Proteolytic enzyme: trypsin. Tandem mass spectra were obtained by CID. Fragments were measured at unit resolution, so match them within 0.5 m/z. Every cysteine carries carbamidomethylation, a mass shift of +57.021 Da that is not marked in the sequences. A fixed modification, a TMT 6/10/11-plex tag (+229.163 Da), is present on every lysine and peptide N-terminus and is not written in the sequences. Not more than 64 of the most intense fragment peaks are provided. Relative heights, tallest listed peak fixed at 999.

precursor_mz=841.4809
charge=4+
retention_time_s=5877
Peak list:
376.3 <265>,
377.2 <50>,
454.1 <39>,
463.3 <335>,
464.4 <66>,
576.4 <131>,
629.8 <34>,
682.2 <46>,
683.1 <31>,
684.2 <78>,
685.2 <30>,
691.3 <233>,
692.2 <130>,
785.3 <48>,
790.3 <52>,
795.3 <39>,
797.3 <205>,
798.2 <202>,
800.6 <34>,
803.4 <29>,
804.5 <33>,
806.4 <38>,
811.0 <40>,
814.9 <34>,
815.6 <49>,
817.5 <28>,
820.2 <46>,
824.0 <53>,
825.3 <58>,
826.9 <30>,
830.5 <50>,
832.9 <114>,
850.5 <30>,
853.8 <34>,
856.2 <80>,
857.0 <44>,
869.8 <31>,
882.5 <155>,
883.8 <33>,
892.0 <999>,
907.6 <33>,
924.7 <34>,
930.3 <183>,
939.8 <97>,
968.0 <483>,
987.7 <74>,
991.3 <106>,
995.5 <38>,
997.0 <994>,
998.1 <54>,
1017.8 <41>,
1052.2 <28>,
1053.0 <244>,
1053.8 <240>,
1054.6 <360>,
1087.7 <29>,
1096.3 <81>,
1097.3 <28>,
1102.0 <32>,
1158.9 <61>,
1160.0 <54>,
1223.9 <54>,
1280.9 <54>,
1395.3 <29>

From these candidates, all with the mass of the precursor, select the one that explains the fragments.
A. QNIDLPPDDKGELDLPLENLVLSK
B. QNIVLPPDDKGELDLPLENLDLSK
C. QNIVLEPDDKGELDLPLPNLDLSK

Answer: B
Number of matched b and y ions: 7 for A, 18 for B and 9 for C.

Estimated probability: 0.99
Annotation: b14++ (997.0) | y2 (463.3) | y1 (376.3) | b15++ (1053.8) | y4 (691.3) | b5 (797.3) | b13-H2O++ (930.3) | y3 (576.4) | y4 13C (692.2) | b7 (991.3) | b13++ (939.8) | b4 (684.2) | y2 13C (464.4) | y1 13C (377.2) | b2-H2O (454.1) | y5 (804.5) | b16++ (1102.0) | b4 13C (685.2)